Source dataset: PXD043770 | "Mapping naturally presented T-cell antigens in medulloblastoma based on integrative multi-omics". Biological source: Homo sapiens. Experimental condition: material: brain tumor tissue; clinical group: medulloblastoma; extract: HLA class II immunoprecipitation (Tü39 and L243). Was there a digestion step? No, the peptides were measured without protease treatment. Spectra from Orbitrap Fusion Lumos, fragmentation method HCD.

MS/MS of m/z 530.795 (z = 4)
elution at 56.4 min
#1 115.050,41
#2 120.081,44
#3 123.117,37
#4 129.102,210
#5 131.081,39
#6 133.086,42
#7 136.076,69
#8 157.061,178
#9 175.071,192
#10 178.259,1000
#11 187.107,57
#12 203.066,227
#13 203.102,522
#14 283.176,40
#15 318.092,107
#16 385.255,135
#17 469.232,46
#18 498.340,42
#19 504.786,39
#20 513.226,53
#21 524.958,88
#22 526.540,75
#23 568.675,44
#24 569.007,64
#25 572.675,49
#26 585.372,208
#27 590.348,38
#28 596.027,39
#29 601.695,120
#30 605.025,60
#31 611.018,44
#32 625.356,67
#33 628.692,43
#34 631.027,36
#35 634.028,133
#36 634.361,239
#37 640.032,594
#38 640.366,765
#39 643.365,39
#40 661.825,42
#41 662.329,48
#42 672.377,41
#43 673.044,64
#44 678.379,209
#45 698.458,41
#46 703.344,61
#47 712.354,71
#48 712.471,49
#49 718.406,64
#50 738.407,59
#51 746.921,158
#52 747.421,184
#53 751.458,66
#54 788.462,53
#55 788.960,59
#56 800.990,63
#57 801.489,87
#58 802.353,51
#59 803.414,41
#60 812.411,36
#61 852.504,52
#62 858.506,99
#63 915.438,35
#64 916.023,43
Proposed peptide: SDDVKEQIYKLAKKGLTPS [very strong]
Monoisotopic mass: 2119.1525 Da
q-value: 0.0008
From protein: Small ribosomal subunit protein uS15 (RPS13, P62277)
Precursor neutral mass: 2119.151 Da
Stretches of unproven order: E6-Q7, Y9-L11, A12-T17
Interpreted peaks: 136.076: Y immonium; 175.071: a2+; 203.066: b2+; 203.102: y2+; 318.092: b3+; 385.255: AKKG internal; 526.540: parent-NH3++++; 568.675: y15+++; 569.007: y15+++ isotope; 601.695: y16+++; 640.032: b17+++; 640.366: b17+++ isotope; 672.377: b18+++; 678.379: y18+++; 788.462: y14++; 788.960: y14++ isotope; 801.489: y8+; 802.353: b7+; 852.504: y15++; 915.438: b8+